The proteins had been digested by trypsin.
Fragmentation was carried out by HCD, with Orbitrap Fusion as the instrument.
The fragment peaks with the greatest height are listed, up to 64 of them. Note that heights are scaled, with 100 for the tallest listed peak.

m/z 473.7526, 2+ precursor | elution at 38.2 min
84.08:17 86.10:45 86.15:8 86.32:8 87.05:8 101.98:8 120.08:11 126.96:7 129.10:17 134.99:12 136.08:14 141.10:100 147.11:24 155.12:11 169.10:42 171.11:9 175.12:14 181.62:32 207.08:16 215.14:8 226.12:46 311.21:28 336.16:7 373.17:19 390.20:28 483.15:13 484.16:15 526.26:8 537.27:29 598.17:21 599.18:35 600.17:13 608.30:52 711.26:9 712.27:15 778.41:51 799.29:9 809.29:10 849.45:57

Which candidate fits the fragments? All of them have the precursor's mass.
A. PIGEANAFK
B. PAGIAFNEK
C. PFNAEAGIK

B, that is, PAGIAFNEK. Counting the matched b and y ions gives 2 for A, 8 for B and 2 for C.

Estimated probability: 99%
Fragment assignments: y(1) 147.11, y(3) 390.20, y(4) 537.27, y(5) 608.30, y(7) 778.41, y(8) 849.45, b(2) 169.10, b(3) 226.12, y(1)-H2O 129.10, y(3)-NH3 373.17, a(2) 141.10, GI internal 171.11, immonium K-NH3 84.08, immonium L/I 86.10, immonium N 87.05, immonium F 120.08